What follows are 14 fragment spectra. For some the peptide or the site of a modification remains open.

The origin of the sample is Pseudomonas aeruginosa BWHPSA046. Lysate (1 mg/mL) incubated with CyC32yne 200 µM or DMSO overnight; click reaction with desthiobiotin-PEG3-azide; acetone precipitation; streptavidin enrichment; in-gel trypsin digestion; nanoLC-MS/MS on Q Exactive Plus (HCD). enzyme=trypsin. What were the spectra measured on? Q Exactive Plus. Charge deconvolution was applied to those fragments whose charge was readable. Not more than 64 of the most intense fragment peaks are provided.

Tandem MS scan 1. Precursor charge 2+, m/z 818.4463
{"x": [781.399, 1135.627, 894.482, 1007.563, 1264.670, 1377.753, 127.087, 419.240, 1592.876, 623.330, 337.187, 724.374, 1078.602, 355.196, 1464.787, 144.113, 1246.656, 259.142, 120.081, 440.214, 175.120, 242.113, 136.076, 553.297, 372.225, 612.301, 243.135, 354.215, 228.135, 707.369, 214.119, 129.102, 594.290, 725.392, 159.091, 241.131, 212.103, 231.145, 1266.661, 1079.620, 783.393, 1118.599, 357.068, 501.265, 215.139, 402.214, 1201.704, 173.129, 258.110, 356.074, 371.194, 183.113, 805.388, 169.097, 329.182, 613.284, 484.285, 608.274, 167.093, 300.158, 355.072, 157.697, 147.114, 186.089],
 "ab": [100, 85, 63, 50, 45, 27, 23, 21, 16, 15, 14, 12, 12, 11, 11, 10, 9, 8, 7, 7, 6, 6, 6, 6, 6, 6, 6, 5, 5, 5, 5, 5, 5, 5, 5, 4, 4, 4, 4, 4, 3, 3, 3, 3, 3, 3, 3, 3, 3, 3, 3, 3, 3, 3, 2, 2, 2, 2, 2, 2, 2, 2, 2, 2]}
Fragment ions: 175.120: y1 +R, 419.240: y3 +PF, 623.330: y5 +GF, 724.374: y6 +T, 781.399: y7 +G, 894.482: y8 +L, 1007.563: y9 +L, 1078.602: y10 +A, 1135.627: y11 +G, 1264.670: y12 +E, 1377.753: y13 +L, 1464.787: y14 +S, 259.142: b2 +K(+43.01)S, 372.225: b3 +L, 501.265: b4 +E, 402.214: y3-NH3, 1118.599: y11-NH3, 1246.656: y12-H2O, 241.131: b2-H2O, 242.113: b2-NH3, 354.215: b3-H2O, 355.196: b3-NH3, 612.301: b6-NH3, 144.113: a1, 231.145: a2, 215.139: LE-CO internal, 243.135: LE internal, 258.110: EGA internal, 300.158: LEG internal, 329.182: LGTG internal, 371.194: LEGA internal, 120.081: F immonium
First choice: K(+43.01)SLEGALLGTGFPFR - probable
Molecular formula: C75H118N20O21; Backbone bonds with an ion: 12 of 14; Order taken from the database: G11-F12, P13-F14

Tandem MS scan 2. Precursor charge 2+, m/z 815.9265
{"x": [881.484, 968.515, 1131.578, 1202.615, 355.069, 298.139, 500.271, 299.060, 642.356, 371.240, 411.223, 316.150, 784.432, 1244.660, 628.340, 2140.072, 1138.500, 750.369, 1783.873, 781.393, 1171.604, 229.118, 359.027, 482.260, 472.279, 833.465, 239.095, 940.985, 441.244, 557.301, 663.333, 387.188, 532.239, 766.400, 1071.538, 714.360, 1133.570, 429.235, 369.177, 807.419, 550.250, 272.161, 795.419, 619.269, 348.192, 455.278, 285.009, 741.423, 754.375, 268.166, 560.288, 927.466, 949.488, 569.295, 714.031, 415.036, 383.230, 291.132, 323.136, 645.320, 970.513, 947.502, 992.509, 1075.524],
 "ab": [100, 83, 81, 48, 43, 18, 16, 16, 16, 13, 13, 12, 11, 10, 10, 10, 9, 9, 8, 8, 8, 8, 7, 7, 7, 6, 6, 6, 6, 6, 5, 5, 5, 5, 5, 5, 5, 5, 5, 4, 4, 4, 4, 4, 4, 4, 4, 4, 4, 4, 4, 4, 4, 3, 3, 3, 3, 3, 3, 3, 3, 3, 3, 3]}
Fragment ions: 371.240: y3 +PVR, 557.301: y4 +E(+57.02), 628.340: y5 +A, 784.432: y7 +GV, 881.484: y8 +P, 441.244: y8(2+), 968.515: y9 +S, 1131.578: y10 +Y, 1202.615: y11 +A, 229.118: b2 +DL, 316.150: b3 +S, 429.235: b4 +L, 500.271: b5 +A, 663.333: b6 +Y, 750.369: b7 +S, 298.139: b3-H2O, 411.223: b4-H2O, 482.260: b5-H2O, 645.320: b6-H2O, 472.279: a5, 807.419: precursor-NH3(2+), 272.161: SLA internal, 348.192: LAY internal
First choice: DLSLAYSPGVAE(+57.02)PVR - probable
Molecular formula: C72H115N19O24; Backbone bonds with an ion: 10 of 14; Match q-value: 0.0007; Order taken from the database: D1-L2, G9-V10, P13-R15

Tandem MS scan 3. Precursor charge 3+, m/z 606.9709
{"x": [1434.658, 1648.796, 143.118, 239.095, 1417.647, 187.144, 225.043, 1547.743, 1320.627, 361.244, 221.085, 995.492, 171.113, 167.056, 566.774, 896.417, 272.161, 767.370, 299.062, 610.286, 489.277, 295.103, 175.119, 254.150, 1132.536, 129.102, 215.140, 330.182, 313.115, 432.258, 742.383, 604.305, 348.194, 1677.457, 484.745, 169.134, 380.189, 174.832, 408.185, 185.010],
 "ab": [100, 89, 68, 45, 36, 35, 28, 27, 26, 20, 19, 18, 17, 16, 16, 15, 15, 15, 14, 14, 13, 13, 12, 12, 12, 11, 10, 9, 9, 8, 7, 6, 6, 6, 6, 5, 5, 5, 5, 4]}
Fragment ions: 175.119: y1 +R, 432.258: y4 +SAV, 604.305: y5 +D(+57.02), 767.370: y6 +Y, 896.417: y7 +E, 995.492: y8 +V, 1132.536: y9 +H, 566.774: y9(2+), 610.286: y10(2+) +S, 1320.627: y11 +T, 1434.658: y12 +N, 1547.743: y13 +I, 1648.796: y14 +T, 171.113: b2 +GI, 272.161: b3 +T, 1417.647: y12-NH3, 254.150: b3-H2O, 143.118: a2, 187.144: IT-CO internal, 215.140: IT internal
First choice: GITINTSHVEYD(+57.02)SAVR - favoured

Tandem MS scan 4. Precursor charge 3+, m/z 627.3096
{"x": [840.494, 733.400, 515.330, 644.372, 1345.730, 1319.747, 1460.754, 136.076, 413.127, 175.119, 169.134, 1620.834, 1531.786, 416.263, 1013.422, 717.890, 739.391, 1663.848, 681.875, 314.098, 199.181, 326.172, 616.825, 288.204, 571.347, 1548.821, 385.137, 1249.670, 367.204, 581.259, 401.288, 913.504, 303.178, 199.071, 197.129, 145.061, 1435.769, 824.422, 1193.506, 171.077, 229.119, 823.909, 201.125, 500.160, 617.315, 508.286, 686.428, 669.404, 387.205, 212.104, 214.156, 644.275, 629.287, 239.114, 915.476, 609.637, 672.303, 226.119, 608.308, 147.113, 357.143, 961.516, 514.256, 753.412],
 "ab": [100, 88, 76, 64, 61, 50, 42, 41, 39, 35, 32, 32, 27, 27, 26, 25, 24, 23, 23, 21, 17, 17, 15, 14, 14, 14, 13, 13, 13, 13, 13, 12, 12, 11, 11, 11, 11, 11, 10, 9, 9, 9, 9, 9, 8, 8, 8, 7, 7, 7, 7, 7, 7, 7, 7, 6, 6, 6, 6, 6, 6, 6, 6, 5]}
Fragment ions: 175.119: y1 +R, 288.204: y2 +L, 401.288: y3 +L, 515.330: y4 +N, 686.428: y5 +K(+43.01), 1249.670: y9, 681.875: y10(2+) +I, 739.391: y11(2+) +D, 1548.821: y12 +A, 1663.848: y13 +D, 669.404: y5-NH3, 616.825: y9-NH3(2+), 1345.730: y10-NH3, 1460.754: y11-NH3, 1531.786: y12-NH3, 823.909: y13-NH3(2+), 199.071: b2-H2O, 314.098: b3-H2O, 385.137: b4-H2O, 500.160: b5-H2O, 1013.422: b9-H2O, 201.125: DI-CO internal, 229.119: DI internal, 136.076: Y immonium
First choice: ESDADIREDYK(+43.01)NLLR - probable
Molecular formula: C78H126N24O30; Backbone bonds with an ion: 10 of 14; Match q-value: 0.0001; Order taken from the database: E1-S2, R7-Y10

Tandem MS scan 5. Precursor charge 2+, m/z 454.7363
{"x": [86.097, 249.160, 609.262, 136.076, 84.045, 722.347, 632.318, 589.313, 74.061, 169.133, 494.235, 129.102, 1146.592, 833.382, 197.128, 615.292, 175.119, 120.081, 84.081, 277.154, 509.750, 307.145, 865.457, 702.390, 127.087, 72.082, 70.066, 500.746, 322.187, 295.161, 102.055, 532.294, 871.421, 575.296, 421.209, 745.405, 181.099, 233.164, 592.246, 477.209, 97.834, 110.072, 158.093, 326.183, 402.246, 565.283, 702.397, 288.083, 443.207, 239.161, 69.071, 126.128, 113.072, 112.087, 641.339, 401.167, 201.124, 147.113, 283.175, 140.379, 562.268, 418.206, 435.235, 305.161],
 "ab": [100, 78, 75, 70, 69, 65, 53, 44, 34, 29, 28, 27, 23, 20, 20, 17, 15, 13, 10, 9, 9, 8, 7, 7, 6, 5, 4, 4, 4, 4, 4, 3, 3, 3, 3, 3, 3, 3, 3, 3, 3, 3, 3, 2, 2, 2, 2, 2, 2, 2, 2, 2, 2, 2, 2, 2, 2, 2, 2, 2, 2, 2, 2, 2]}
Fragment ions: 147.113: y1 +K, 307.145: y2 +C(+57.02), 575.296: y4 +PK(+43.01), 632.318: y5 +G, 745.405: y6 +I, 277.154: b2 +YI, 129.102: y1-H2O, 615.292: y5-NH3, 249.160: a2, 326.183: GPK(+43.01) internal, 70.066: P immonium, 84.081: K-NH3 immonium, 86.097: L/I immonium, 136.076: Y immonium
First choice: YIGPK(+43.01)C(+57.02)K - favoured

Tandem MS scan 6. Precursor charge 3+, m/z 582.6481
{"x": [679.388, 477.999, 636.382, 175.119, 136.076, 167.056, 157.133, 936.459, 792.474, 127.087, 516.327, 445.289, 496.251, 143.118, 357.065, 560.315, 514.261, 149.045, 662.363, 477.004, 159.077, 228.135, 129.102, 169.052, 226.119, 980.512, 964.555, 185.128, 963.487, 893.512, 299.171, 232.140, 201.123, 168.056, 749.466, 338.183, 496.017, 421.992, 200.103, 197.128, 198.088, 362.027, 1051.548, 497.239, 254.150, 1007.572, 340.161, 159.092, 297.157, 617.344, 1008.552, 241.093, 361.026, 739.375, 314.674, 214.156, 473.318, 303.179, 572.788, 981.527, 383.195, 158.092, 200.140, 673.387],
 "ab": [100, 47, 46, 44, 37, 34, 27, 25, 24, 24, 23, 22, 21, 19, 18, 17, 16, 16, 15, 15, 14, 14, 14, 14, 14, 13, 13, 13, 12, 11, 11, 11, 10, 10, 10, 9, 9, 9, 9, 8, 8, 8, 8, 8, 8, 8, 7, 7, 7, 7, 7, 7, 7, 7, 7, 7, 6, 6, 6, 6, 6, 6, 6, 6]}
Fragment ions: 175.119: y1 +R, 445.289: y3 +VK(+43.01), 516.327: y4 +A, 679.388: y5 +Y, 792.474: y6 +L, 893.512: y7 +T, 1007.572: y8 +N, 200.103: b2 +QA, 299.171: b3 +V, 514.261: b5 +TN, 739.375: b7 +PQ, 158.092: y1-NH3, 662.363: y5-NH3, 383.195: b4-NH3, 496.251: b5-H2O, 497.239: b5-NH3, 936.459: b9-H2O, 340.161: NPQ internal, 136.076: Y immonium
First choice: QAVTNPQNTLYAVK(+43.01)R - probable
Molecular formula: C75H124N24O24; Backbone bonds with an ion: 10 of 14; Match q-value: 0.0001; Order taken from the database: Q1-A2, T4-N5, P6-Q7, V13-K14

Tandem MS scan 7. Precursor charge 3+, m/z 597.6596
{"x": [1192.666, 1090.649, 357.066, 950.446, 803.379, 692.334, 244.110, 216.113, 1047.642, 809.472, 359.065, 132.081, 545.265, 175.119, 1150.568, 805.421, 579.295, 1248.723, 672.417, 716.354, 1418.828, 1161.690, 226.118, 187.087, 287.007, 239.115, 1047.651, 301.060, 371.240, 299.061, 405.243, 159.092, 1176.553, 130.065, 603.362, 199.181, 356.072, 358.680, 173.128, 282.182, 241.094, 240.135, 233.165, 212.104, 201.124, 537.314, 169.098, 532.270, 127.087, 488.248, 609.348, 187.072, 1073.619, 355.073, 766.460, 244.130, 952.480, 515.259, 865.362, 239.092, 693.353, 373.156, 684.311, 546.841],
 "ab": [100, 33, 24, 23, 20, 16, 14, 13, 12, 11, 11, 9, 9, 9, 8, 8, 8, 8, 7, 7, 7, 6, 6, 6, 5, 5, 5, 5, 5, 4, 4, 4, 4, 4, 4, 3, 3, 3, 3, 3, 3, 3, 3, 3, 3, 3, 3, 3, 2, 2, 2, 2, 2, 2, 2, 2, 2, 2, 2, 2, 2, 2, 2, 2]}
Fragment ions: 175.119: y1 +R, 672.417: y6, 809.472: y7 +H, 405.243: y7(2+), 1090.649: y10 +PAI, 1161.690: y11 +A, 1248.723: y12 +S, 1418.828: y14 +GL, 244.110: b2 +GW, 373.156: b3 +E, 1073.619: y10-NH3, 537.314: y10-NH3(2+), 216.113: a2, 240.135: APA internal, 282.182: PAI internal, 159.092: W immonium
First choice: GWEGLSAPAIHGK(+43.01)VGLR - probable
Molecular formula: C80H127N25O22; Backbone bonds with an ion: 8 of 16; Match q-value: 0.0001; Order taken from the database: G1-W2, G4-L5, P8-I10, G12-L16

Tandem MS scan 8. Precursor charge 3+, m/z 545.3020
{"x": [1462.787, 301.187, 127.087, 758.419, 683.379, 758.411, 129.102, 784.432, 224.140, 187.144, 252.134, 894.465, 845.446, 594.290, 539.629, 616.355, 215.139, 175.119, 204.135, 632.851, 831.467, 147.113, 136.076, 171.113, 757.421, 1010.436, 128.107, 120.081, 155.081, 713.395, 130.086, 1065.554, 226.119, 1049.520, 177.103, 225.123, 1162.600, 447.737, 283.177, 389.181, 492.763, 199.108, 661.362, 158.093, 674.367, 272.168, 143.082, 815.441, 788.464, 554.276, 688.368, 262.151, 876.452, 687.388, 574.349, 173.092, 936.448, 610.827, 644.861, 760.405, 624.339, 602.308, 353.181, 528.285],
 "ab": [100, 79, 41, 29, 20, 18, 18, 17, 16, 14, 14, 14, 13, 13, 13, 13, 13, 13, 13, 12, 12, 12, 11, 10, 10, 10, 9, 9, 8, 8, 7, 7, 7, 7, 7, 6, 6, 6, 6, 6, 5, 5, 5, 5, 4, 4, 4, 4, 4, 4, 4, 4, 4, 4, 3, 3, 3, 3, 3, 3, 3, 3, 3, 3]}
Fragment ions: 147.113: y1 +K, 204.135: y2 +G, 301.187: y3 +P, 757.421: y7, 894.465: y8 +H, 447.737: y8(2+), 632.851: y12(2+), 683.379: y13(2+) +T, 1462.787: y14 +P, 528.285: b5, 554.276: b10(2+), 610.827: b11(2+) +L, 129.102: y1-H2O, 130.086: y1-NH3, 283.177: y3-H2O, 876.452: y8-H2O, 674.367: y13-H2O(2+), 252.134: b2-NH3, 353.181: b3-NH3, 624.339: b6-NH3, 602.308: b11-NH3(2+), 539.629: precursor-NH3(3+), 127.087: PG-CO internal, 155.081: PG internal, 171.113: PT-CO internal, 187.144: TL-CO internal, 199.108: PT internal, 215.139: TL internal
First choice: K(+43.01)PTGTLVHDDLLPGK - probable; else (+43.01)-KPTGTLVHDDLLPGK - outside chance
The doubt is over which residue is modified.
Molecular formula: C72H120N20O23; Backbone bonds with an ion: 11 of 14; Order taken from the database: G4-T5, L6-V7

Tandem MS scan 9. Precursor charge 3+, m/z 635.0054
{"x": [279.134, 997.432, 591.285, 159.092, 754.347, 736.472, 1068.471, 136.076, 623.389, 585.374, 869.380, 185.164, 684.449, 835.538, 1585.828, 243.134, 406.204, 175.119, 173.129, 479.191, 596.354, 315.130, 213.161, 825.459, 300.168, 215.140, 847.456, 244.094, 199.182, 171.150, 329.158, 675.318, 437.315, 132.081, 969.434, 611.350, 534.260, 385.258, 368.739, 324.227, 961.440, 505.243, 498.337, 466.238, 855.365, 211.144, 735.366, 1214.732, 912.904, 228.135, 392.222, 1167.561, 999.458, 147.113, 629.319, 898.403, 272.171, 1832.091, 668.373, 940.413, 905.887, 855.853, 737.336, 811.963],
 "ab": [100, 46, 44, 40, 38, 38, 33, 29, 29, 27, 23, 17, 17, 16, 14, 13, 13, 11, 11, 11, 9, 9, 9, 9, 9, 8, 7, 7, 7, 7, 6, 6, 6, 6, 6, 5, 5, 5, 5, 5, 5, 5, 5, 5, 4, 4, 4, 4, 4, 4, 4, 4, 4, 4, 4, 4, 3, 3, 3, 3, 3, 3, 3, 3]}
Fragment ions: 175.119: y1 +R, 406.204: y4 +GSS, 534.260: y5 +Q, 591.285: y6 +G, 754.347: y7 +Y, 869.380: y8 +D, 940.413: y9 +A, 997.432: y10 +G, 1068.471: y11 +A, 300.168: b2 +K(+43.01)Q, 623.389: b5 +PLI, 736.472: b6 +I, 368.739: b6(2+), 835.538: b7 +V, 1585.828: y16-H2O, 272.171: a2, 185.164: IV-CO internal, 211.144: PL internal, 213.161: IV internal, 228.135: VAG internal, 244.094: GAD internal, 315.130: AGAD internal, 324.227: PLI internal, 437.315: PLII internal, 136.076: Y immonium
First choice: K(+43.01)QPLIIVAGADYGQGSSR - probable
Molecular formula: C82H135N25O27; Backbone bonds with an ion: 12 of 17; Order taken from the database: K1-Q2, P3-I5, G15-S17

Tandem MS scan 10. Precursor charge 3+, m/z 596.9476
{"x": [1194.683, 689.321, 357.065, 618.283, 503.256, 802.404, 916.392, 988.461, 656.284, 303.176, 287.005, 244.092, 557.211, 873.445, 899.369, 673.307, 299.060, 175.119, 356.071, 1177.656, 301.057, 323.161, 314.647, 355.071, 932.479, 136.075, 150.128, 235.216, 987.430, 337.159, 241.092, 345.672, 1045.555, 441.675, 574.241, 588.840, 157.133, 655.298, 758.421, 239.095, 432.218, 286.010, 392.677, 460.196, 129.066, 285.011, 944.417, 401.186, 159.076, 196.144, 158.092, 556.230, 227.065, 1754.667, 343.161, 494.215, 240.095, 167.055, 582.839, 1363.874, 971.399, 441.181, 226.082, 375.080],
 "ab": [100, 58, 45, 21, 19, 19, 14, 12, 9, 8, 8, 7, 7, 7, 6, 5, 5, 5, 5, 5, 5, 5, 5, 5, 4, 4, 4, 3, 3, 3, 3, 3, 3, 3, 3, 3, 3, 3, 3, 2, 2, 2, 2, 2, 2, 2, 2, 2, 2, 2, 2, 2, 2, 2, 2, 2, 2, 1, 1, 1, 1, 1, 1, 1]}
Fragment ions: 175.119: y1 +R, 303.176: y2 +Q, 432.218: y3 +E, 503.256: y4 +A, 618.283: y5 +D, 689.321: y6 +A, 802.404: y7 +I, 873.445: y8 +A, 988.461: y9 +D, 460.196: b3 +QC(+57.02)K(+43.01), 574.241: b4 +N, 673.307: b5 +V, 337.159: b5(2+), 401.186: b6(2+) +Q, 916.392: b7 +D, 987.430: b8 +A, 494.215: b8(2+), 158.092: y1-NH3, 556.230: b4-H2O, 557.211: b4-NH3, 655.298: b5-H2O, 656.284: b5-NH3, 392.677: b6-NH3(2+), 899.369: b7-NH3, 244.092: QD internal, 343.161: VQD internal
First choice: QC(+57.02)K(+43.01)NVQDAIADAEQR - uncertain; else (+43.01)-QC(+57.02)KNVQDAIADAEQR - outside chance
The doubt is over which residue is modified.

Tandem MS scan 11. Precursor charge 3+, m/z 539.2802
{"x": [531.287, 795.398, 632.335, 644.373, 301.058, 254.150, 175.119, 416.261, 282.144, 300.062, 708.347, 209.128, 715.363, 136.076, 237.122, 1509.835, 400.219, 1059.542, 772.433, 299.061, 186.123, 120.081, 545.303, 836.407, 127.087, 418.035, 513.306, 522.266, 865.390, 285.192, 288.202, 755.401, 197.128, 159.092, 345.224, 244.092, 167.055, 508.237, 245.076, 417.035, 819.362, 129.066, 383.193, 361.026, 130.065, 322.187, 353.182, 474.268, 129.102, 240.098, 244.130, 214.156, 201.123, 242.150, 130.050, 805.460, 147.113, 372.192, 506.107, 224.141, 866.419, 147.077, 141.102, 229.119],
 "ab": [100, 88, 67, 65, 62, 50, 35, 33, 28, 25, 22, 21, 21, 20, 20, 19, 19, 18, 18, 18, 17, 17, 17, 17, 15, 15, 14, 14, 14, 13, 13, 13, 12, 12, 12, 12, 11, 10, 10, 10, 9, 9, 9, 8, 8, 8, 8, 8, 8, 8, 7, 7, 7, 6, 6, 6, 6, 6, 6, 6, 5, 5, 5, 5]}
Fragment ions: 175.119: y1 +R, 288.202: y2 +L, 416.261: y3 +Q, 531.287: y4 +D, 644.373: y5 +I, 772.433: y6 +Q, 285.192: b2 +IK(+43.01), 400.219: b3 +D, 513.306: b4 +L, 715.363: b6 +SD, 755.401: y6-NH3, 383.193: b3-NH3
First choice: IK(+43.01)DLSDEQIDQLR - uncertain; else (+43.01)-IKDLSDEQIDQLR - outside chance
The doubt is over which residue is modified.

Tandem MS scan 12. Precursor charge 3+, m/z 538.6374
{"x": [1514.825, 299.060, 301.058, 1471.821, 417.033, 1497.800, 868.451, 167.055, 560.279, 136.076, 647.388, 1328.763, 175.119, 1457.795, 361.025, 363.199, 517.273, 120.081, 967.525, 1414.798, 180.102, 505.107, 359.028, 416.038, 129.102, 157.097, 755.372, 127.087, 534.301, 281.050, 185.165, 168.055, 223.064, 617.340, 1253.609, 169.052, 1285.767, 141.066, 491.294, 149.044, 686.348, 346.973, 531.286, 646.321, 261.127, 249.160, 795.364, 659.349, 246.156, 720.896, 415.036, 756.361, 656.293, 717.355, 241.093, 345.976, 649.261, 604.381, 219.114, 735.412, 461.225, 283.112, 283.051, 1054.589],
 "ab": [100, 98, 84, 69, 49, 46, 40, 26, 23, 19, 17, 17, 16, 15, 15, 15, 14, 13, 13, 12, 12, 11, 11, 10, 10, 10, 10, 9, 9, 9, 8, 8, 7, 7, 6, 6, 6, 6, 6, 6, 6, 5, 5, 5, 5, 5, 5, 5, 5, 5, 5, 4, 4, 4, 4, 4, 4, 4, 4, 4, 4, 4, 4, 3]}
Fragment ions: 175.119: y1 +R, 363.199: y3 +ST, 534.301: y4 +K(+43.01), 647.388: y5 +L, 1328.763: y11, 1457.795: y12 +E, 1514.825: y13 +G, 157.097: b2 +VG, 755.372: b7, 868.451: b8 +L, 967.525: b9 +V, 517.273: y4-NH3, 1054.589: y9-NH3, 720.896: y12-NH3(2+), 1497.800: y13-NH3, 129.102: a2
First choice: VGETRPDLVLK(+43.01)STR - probable
Molecular formula: C68H120N22O23; Backbone bonds with an ion: 9 of 13; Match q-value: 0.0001; Order taken from the database: T4-D7, S12-T13

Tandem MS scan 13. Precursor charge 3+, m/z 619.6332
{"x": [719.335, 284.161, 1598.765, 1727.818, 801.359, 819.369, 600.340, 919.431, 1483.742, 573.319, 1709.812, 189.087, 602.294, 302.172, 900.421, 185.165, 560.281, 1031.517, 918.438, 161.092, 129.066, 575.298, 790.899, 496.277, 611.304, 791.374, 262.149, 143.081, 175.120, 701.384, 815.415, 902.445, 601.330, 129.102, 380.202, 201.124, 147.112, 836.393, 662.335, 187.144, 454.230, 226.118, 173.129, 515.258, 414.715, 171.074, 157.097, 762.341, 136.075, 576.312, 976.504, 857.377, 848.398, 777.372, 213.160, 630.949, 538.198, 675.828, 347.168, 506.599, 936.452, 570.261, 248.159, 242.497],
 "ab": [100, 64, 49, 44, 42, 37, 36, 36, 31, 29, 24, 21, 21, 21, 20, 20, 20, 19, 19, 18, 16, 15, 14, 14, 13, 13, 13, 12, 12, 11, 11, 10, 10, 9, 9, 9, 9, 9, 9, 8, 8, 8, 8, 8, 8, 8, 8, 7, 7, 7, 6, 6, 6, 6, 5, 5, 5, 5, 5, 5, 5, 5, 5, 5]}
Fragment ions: 147.112: y1 +K, 600.340: y5, 701.384: y6 +T, 815.415: y7 +N, 902.445: y8 +S, 1483.742: y14, 1598.765: y15 +D, 1727.818: y16 +E, 129.066: b2 +GA, 857.377: b9, 129.102: y1-H2O, 790.899: y15-H2O(2+), 791.374: y15-NH3(2+), 1709.812: y16-H2O, 454.230: PQLD internal
First choice: GAEDGRVDGPSNTPQLDK picked at isotope +1 - secure
Molecular formula: C75H122N24O31; Backbone bonds with an ion: 9 of 17; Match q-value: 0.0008; Order taken from the database: G1-A2, G5-G9, P14-D17

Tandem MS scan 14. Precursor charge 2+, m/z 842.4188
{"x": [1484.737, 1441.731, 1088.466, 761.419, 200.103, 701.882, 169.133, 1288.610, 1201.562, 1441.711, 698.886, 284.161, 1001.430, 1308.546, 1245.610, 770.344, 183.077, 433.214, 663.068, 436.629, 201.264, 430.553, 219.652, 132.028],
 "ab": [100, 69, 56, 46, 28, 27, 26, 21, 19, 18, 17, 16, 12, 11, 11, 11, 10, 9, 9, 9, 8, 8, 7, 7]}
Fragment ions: 1201.562: y11, 1288.610: y12 +S, 1484.737: y14 +PV, 200.103: b2 +AQ, 183.077: b2-NH3, 284.161: PVS internal
First choice: AQPVSAGSVSSEHEK(+43.01)K - outside chance; else AQPVSAGSVSSEHEKK(+43.01) - outside chance
The doubt is over which residue is modified.